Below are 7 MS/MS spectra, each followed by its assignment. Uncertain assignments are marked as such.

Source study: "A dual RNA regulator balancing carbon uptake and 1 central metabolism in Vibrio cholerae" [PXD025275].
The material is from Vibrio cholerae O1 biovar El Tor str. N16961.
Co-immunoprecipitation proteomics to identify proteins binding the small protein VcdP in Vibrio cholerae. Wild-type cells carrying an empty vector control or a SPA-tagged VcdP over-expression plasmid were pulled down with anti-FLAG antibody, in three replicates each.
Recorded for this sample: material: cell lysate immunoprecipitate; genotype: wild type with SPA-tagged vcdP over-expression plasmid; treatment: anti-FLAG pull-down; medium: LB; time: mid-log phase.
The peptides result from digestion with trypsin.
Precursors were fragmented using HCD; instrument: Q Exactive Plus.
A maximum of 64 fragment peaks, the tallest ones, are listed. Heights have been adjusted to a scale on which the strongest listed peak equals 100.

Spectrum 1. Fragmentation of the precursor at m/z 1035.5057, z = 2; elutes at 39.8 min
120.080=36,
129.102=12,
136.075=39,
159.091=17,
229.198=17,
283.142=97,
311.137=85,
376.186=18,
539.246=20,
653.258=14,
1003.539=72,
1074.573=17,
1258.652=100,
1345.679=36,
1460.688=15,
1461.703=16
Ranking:
  YFIDADSPSAPLEFLEQK: 90%
Modified residues: none
Calculated mass: 2068.9993 Da
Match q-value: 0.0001
Peak identities: 120.080 (immonium F); 129.102 (y1-H2O); 136.075 (immonium Y); 283.142 (a2); 311.137 (b2); 376.186 (int(FID)); 539.246 (b4); 1003.539 (y8); 1074.573 (y9); 1258.652 (y11); 1345.679 (y12)

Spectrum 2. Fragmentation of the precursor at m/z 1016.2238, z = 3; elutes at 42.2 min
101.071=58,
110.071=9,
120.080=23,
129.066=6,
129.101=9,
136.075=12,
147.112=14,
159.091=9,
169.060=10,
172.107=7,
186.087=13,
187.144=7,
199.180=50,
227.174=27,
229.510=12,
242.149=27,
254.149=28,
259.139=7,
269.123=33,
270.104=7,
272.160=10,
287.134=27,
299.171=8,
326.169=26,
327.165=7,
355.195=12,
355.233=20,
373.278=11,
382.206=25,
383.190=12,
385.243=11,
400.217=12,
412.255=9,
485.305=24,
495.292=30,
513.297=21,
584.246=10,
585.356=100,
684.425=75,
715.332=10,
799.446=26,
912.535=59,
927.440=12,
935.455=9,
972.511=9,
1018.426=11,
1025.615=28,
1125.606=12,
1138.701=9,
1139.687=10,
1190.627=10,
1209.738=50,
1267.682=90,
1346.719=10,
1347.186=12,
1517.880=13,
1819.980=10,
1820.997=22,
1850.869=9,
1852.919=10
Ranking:
  LLQGTPGMSGATITSDGHIALILDVPDLLK: 99%
Modified residues: none
Calculated mass: 3045.6420 Da
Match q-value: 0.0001
Peak identities: 101.071 (immonium Q); 110.071 (immonium H); 129.066 (int(GA)); 129.101 (y1-H2O); 147.112 (y1); 186.087 (int(QG)); 187.144 (y3 2+); 199.180 (a2); 227.174 (b2); 242.149 (int(LQ)); 269.123 (int(QGT-H2O)); 287.134 (int(QGT)); 299.171 (int(LQG)); 326.169 (int(PDL)); 355.233 (b3); 373.278 (y3); 400.217 (int(LQGT)); 412.255 (b4); 485.305 (a5); 495.292 (b5-H2O); 513.297 (b5); 585.356 (y5); 684.425 (y6); 799.446 (y7); 912.535 (y8); 1025.615 (y9); 1138.701 (y10); 1190.627 (y23 2+); 1209.738 (y11); 1267.682 (y25 2+); 1346.719 (y27 2+); 1819.980 (y17)

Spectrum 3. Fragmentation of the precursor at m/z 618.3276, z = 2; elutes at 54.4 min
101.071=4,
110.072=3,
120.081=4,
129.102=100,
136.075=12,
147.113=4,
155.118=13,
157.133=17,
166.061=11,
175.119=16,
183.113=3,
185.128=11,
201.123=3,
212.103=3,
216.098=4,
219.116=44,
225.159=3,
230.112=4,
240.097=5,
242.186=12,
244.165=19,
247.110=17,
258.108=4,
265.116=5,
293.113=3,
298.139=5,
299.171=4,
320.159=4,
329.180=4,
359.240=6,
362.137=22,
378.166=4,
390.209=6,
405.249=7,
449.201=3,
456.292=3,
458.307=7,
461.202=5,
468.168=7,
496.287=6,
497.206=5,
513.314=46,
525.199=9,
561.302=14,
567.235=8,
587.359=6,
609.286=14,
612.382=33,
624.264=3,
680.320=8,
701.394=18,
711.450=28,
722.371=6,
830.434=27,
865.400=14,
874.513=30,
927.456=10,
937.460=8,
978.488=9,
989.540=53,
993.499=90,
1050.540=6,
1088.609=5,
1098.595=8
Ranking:
  M[Oxidation]VDYVVPAGIR: 99%
Modified residues: oxidation on M1
Calculated mass: 1234.6380 Da
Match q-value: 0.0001
Peak identities: 136.075 (immonium Y); 175.119 (y1); 183.113 (b2-CH4SO); 219.116 (a2); 247.110 (b2); 298.139 (b3-CH4SO); 362.137 (b3); 378.166 (int(VDY)); 461.202 (b4-CH4SO); 496.287 (y5-NH3); 497.206 (a4); 513.314 (y5); 525.199 (b4); 612.382 (y6); 624.264 (b5); 711.450 (y7); 874.513 (y8); 989.540 (y9); 1088.609 (y10)

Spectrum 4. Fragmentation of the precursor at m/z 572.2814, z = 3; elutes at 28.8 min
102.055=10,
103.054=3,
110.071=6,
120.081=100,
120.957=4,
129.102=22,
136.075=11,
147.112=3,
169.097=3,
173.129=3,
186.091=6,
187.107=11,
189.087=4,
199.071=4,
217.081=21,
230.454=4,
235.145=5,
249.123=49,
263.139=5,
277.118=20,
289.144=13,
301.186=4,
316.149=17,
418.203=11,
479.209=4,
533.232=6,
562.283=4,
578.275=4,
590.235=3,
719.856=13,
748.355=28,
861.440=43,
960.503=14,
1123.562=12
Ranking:
  FESEVYVLSKDEGGR: 99%
Modified residues: none
Calculated mass: 1713.8210 Da
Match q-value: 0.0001
Peak identities: 102.055 (immonium E); 120.081 (immonium F); 136.075 (immonium Y); 189.087 (int(ES-CO)); 199.071 (int(ES-H2O)); 217.081 (int(ES)); 235.145 (int(VY-CO)); 249.123 (a2); 263.139 (int(VY)); 277.118 (b2); 316.149 (int(SEV)); 418.203 (y4); 479.209 (int(SEVY)); 533.232 (y5); 562.283 (y10 2+); 719.856 (y13 2+); 748.355 (y7); 861.440 (y8); 960.503 (y9); 1123.562 (y10)

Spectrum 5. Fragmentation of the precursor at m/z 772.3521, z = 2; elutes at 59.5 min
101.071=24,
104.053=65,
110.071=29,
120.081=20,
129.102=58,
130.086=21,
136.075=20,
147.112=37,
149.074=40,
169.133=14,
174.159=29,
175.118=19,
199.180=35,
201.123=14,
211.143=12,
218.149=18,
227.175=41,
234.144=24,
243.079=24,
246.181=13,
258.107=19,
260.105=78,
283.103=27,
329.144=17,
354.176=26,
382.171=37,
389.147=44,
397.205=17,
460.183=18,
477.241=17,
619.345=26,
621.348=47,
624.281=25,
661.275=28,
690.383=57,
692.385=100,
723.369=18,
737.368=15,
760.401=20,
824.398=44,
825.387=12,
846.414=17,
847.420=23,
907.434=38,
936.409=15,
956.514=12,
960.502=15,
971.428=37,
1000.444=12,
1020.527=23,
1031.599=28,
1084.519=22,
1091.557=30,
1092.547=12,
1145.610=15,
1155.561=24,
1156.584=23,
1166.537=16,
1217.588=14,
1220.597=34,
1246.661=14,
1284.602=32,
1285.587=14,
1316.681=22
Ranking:
  MQEALM[Oxidation]SLM[Oxidation]QMAK: 95%
Modified residues: oxidation on M6 and oxidation on M9
Calculated mass: 1542.6914 Da
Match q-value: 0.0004
Peak identities: 101.071 (immonium Q); 104.053 (immonium M); 129.102 (y1-H2O); 130.086 (y1-NH3); 147.112 (y1); 201.123 (y2-NH3); 218.149 (y2); 243.079 (b2-NH3); 260.105 (b2); 329.144 (int(QEA)); 389.147 (b3); 460.183 (b4); 477.241 (y4); 624.281 (y5); 737.368 (y6); 760.401 (y7-CH4SO); 824.398 (y7); 907.434 (y8-CH4SO); 971.428 (y8); 1084.519 (y9); 1091.557 (y10-CH4SO); 1155.561 (y10); 1220.597 (y11-CH4SO); 1284.602 (y11)

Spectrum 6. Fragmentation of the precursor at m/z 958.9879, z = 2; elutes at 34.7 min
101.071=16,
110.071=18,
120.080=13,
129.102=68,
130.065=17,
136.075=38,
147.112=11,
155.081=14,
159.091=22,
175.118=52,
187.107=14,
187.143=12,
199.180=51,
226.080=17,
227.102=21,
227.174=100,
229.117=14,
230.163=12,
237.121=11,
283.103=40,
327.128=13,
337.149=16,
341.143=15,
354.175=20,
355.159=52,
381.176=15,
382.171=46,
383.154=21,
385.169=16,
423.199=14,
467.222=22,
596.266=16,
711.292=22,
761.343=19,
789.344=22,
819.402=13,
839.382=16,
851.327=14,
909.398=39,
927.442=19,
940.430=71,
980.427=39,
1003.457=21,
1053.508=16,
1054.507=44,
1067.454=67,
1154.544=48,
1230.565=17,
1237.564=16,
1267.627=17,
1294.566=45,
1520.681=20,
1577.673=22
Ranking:
  LLIGPEGGLSAEEIDM[Oxidation]TR: 99%
Modified residues: oxidation on M16
Calculated mass: 1915.9561 Da
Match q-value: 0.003
Peak identities: 175.118 (y1); 199.180 (a2); 227.174 (b2); 341.143 (int(GPEG)); 423.199 (y3); 789.344 (y15 2+); 909.398 (y7); 980.427 (y8); 1003.457 (y9-CH4SO); 1067.454 (y9); 1237.564 (y11); 1520.681 (y14)

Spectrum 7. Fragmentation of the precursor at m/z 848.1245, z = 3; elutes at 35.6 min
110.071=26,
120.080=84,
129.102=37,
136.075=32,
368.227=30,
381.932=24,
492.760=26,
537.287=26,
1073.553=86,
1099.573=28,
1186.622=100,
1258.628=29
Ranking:
  KGDIVVM[Oxidation]VSGALVASGTTNTASVHVL: 60%
  something else: 40%
Peak identities: 110.071 (immonium H); 368.227 (y3); 492.760 (b10-H2O 2+); 537.287 (b11 2+); 1073.553 (b11); 1099.573 (y11); 1186.622 (y12)